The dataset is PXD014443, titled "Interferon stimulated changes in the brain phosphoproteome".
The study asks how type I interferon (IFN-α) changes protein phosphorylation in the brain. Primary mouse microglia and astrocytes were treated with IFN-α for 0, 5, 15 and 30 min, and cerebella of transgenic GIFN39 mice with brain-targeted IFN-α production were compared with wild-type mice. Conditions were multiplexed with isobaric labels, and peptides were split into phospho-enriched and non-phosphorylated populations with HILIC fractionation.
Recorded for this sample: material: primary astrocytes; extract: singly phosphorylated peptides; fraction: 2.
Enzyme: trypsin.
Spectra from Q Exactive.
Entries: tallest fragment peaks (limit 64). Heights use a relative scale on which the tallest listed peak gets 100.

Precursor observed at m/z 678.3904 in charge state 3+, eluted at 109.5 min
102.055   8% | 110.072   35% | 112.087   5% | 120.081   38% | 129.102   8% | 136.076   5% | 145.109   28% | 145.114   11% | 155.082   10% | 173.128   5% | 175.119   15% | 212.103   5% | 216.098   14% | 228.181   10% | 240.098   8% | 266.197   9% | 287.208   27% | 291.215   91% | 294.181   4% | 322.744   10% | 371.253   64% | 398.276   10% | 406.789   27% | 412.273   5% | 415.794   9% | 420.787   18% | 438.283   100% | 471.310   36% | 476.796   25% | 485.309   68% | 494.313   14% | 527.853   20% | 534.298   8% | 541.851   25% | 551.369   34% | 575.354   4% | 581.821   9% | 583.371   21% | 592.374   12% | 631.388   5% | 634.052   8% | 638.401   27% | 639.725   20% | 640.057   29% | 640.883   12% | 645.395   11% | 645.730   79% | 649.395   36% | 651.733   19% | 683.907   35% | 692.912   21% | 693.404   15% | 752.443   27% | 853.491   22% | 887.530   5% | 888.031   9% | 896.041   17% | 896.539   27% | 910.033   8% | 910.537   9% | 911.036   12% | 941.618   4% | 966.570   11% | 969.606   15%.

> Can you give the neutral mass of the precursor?
Take the m/z, subtract 1.00728, multiply what remains by 3, and you get 2032.149 Da.

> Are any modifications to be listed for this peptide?
Yes. Modification entry: an iTRAQ 4-plex tag on the N-terminus, an iTRAQ 4-plex tag on K1, phosphorylation on S4 and an iTRAQ 4-plex tag on K13.

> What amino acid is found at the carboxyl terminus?
It is lysine (K).

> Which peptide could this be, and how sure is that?
[+144.1021]-K[+144.1021]RVS[+79.9663]VELTNSLFK[+144.1021], 99%

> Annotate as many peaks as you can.
102.055 imm. E
112.087 imm. R-NH3
120.081 imm. F
145.109 cleaved tag
216.098 TN internal
287.208 b2++
291.215 y1
371.253 b4-H3PO4++
420.787 b5-H3PO4++
438.283 y2
485.309 b6-H3PO4++
534.298 b6++
541.851 b7-H3PO4++
551.369 y3
592.374 b8-H3PO4++
638.401 y4
645.730 precursor-H3PO4+++
649.395 b9-H3PO4++
692.912 b10-H3PO4++
752.443 y5
853.491 y6
966.570 y7
969.606 b6-H3PO4

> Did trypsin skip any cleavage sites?
Missed cleavages: 2; C-terminal to K1 and R2.